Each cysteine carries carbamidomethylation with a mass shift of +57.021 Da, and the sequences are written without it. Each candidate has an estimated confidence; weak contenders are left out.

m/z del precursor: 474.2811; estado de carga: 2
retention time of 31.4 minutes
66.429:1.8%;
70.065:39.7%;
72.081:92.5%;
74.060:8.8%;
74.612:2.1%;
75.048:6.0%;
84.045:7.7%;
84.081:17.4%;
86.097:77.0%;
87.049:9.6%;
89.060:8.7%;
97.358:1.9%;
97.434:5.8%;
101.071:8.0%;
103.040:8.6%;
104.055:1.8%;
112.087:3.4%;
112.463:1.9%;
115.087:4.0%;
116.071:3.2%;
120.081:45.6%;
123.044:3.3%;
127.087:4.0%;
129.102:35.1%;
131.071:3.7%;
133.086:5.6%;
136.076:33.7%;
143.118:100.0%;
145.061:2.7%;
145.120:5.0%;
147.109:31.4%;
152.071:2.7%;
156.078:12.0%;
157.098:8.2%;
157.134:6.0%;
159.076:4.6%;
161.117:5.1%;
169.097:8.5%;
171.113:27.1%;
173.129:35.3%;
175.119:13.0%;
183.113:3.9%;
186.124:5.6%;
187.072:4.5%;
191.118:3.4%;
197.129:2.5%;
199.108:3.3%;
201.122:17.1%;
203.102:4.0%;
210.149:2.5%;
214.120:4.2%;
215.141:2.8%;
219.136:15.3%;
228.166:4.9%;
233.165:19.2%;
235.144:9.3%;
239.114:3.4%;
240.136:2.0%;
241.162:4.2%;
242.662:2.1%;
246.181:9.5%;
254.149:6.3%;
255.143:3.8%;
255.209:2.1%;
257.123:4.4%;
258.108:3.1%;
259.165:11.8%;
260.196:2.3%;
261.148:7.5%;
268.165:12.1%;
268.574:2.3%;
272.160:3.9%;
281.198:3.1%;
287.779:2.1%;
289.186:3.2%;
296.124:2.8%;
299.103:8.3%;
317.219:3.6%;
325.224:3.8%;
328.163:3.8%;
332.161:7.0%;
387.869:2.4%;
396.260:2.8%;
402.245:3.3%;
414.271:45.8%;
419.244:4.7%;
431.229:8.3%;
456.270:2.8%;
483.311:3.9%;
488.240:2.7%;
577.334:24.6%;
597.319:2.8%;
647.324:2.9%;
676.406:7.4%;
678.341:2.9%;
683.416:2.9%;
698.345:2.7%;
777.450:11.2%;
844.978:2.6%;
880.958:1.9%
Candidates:
1. AVTVYPAVK (confident)
Modified residues: none; Mass error: -1.2 ppm; Share of listed intensity explained: 47%; Backbone bonds with an ion: 6 of 8; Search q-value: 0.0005; From protein: MHD domain-containing protein (LOC112277511, A9T8E7); Residues: 560-568; Observed mass: 946.548 Da
Peak identities: y(2) = 246.18, y(3) = 317.22, y(4) = 414.27, y(5) = 577.33, y(6) = 676.41, y(7) = 777.45, b(2) = 171.11, b(3) = 272.16, y(1)-18 = 129.10, y(4)-18 = 396.26, b(3)-18 = 254.15, a(2) = 143.12, internal PAV = 268.17, internal YPA = 332.16, internal VYPA = 431.23, immonium P = 70.07, immonium V = 72.08, immonium T = 74.06, immonium K-17 = 84.08, immonium Y = 136.08

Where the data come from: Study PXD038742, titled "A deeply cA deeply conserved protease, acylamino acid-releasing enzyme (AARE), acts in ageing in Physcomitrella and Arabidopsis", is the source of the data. Conditions of this sample: organism: Physcomitrella patens. Proteins were proteolysed with trypsin. These spectra were measured on Q Exactive.